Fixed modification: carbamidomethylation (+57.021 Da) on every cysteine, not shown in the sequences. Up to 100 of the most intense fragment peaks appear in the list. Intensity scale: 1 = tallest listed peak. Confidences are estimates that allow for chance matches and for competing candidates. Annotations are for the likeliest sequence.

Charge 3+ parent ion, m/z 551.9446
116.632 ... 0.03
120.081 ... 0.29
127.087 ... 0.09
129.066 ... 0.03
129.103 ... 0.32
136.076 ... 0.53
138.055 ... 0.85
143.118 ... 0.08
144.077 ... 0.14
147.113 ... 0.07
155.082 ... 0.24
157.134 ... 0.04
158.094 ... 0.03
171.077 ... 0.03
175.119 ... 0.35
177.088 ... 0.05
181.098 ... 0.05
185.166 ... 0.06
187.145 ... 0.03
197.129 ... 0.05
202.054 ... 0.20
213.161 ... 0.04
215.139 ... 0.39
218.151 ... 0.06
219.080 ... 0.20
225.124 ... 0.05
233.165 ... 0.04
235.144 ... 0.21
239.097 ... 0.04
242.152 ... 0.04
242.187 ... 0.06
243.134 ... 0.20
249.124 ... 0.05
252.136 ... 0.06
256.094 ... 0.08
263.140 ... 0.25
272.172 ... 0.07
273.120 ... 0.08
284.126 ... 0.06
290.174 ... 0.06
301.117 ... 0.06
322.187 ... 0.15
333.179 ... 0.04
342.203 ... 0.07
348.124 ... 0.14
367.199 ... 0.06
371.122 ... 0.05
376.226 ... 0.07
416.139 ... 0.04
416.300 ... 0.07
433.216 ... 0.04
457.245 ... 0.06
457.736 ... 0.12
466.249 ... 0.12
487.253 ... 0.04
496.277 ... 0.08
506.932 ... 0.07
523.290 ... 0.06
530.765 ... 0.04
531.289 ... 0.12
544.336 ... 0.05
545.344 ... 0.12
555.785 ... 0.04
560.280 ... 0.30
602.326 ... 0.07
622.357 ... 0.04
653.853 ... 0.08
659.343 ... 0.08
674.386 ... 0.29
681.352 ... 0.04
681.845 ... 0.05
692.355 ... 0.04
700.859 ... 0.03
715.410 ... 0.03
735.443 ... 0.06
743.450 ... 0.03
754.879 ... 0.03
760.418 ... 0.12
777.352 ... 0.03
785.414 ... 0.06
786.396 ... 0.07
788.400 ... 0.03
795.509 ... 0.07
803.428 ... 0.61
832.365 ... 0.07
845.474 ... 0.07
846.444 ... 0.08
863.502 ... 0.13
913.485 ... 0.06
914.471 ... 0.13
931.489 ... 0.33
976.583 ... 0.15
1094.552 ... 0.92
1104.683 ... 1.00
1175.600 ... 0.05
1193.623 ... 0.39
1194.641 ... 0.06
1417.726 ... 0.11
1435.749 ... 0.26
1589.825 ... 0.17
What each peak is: {"y8": 1094.552, "y6": 803.428, "Y immonium": 136.076, "y9": 1193.623, "internal EI-CO": 215.139, "y1": 175.119, "y7": 931.489, "b5": 560.280, "y5": 674.386, "y11": 1435.749, "internal VY": 263.140, "b2-CH4SO": 155.082, "internal VY-CO": 235.144, "internal EI": 243.134, "b2": 219.080, "b3": 348.124, "y7²⁺": 466.249, "y4": 545.344, "y7-NH3²⁺": 457.736, "b5-CH4SO": 496.277, "y10²⁺": 653.853, "b6-CH4SO": 659.343, "y6-NH3": 786.396, "internal IVY": 376.226, "internal EIV": 342.203, "y3": 416.300, "internal LK": 242.187, "y7-H2O": 913.485, "y7-H2O²⁺": 457.245, "y6-H2O": 785.414, "b3-CH4SO": 284.126, "internal IV-CO": 185.166, "y9-H2O": 1175.600, "internal EI-H2O": 225.124, "internal IV": 213.161, "y1-NH3": 158.094}
Assignment: AM[Oxidation]EIVYQEEELKR, 99%
Elemental formula: C71H116N18O25S
Calculated mass: 1652.8080 Da
Bonds covered: 10 of 12
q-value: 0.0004
Species: Pseudomonas aeruginosa
Measured neutral mass: 1652.812 Da

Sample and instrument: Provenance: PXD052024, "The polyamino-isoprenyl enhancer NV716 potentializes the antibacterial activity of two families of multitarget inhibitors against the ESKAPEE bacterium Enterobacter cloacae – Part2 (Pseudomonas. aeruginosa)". The sample material stems from Pseudomonas aeruginosa BWHPSA046. The proteins underwent trypsin digestion. Spectrometer: Q Exactive Plus. Charge deconvolution was applied to those fragments whose charge was readable.